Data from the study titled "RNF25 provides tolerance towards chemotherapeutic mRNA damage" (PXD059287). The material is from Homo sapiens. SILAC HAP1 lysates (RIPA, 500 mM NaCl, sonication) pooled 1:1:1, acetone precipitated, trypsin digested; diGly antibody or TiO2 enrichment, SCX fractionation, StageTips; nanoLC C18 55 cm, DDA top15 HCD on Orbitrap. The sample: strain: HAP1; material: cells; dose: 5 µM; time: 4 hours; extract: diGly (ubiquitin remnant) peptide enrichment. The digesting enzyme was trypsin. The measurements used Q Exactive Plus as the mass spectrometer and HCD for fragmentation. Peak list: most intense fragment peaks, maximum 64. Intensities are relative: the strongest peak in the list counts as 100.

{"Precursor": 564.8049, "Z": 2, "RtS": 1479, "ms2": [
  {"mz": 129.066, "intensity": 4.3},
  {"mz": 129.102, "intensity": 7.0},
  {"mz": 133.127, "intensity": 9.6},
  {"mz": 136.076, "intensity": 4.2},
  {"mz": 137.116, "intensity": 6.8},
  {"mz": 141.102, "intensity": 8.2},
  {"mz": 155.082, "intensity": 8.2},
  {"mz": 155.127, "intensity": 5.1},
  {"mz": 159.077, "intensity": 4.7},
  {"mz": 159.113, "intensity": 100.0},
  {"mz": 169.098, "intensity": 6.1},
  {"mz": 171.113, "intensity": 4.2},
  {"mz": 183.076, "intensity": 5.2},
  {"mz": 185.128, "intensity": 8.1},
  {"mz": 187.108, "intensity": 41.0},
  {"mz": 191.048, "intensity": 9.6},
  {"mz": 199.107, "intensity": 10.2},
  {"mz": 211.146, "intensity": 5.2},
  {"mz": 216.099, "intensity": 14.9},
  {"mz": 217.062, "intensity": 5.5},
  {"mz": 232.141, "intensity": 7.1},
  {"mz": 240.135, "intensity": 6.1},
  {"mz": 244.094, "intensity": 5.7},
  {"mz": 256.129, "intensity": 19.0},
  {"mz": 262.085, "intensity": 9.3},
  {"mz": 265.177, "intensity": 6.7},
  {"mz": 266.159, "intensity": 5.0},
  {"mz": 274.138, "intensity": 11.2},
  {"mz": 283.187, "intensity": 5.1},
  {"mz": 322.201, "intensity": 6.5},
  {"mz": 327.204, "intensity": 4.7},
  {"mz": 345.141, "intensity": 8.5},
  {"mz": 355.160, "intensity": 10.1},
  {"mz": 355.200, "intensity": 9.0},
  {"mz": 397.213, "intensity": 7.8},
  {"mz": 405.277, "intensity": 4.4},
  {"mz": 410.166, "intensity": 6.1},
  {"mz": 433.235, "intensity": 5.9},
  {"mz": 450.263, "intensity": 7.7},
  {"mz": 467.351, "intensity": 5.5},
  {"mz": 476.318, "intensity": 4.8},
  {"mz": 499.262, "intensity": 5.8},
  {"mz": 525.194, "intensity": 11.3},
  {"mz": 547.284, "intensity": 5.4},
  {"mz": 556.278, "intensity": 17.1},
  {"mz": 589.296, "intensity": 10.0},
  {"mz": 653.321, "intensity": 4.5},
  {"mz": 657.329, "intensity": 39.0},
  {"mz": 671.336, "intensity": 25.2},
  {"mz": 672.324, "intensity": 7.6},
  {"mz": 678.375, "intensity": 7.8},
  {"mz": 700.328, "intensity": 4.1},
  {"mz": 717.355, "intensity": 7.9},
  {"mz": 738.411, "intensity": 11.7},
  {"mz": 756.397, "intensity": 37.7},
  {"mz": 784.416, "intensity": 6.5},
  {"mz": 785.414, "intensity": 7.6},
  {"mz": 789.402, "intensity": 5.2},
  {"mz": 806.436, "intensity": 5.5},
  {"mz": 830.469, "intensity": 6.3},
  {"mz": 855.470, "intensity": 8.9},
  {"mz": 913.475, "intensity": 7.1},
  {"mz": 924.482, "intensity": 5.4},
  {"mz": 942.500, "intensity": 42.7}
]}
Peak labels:
y1+ +K(+8.01) 155.127
y2+ +Q 283.187
y4+ +SE 499.262
y5+ +G 556.278
y6+ +T 657.329
y7+ +V 756.397
y8+ +V 855.470
y9+ +S 942.500
b2+ +SV 187.108
b3+ +S 274.138
y1-H2O+ 137.116
y2-H2O+ 265.177
y2-NH3+ 266.159
y9-H2O+ 924.482
b2-H2O+ 169.098
b3-H2O+ 256.129
b4-H2O+ 355.200
a2+ 159.113
internal TG 159.077
internal SEQ 345.141
First choice: SVSVVTGSEQK(+8.01)
Match confidence: almost certain
Calculated mass: 1127.5914 Da | Precursor error: +3.4 ppm | Intensity explained: 54% | Cleavages seen: 8 of 10 | Source protein: Centrosomal protein of 131 kDa (CEP131, Q9UPN4) | Residues: 45-55 | Protein's organism: Homo sapiens | Precursor neutral mass: 1127.595 Da | Order not fixed by the main ion series: S1-V2, S8-E9